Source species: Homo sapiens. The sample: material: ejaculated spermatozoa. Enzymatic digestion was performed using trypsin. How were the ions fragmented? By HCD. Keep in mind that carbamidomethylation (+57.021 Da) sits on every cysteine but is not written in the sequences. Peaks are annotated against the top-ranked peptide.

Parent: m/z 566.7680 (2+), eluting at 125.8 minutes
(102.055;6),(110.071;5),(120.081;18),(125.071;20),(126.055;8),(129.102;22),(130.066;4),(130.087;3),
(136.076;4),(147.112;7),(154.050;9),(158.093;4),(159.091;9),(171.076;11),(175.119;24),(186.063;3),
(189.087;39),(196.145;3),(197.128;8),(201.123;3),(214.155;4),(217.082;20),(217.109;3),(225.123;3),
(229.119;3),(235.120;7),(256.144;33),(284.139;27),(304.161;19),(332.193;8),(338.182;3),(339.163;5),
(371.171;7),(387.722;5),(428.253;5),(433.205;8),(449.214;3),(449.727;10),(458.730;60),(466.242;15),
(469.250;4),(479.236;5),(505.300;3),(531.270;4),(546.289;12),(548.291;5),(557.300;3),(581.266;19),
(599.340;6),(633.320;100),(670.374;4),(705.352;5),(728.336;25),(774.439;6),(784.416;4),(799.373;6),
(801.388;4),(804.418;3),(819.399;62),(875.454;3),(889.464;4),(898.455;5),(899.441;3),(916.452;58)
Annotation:
y1: 175.119
y2: 304.161
y3: 433.205
y4: 546.289
y5: 633.320
y6: 819.399
y7: 916.452
y7 2+: 458.730
b2: 217.082
y1-NH3: 158.093
y6-H2O: 801.388
y7-H2O 2+: 449.727
a2: 189.087
SL internal: 201.123
PW-CO internal: 256.144
PW internal: 284.139
PWS internal: 371.171
imm(E): 102.055
imm(W): 159.091
Hits:
- SEPWSLEER | confident
Mods: none
Elemental formula: C49H73N13O18
Calculated monoisotopic mass: 1131.5197 Da
Explained intensity: 62%
Backbone bonds with an ion: 7 of 8
Source protein: Mitochondria-eating protein (SPATA18, Q8TC71)
Protein positions: 198-206
Organism: Homo sapiens
Neutral mass: 1131.521 Da
Order taken from the database: S1-E2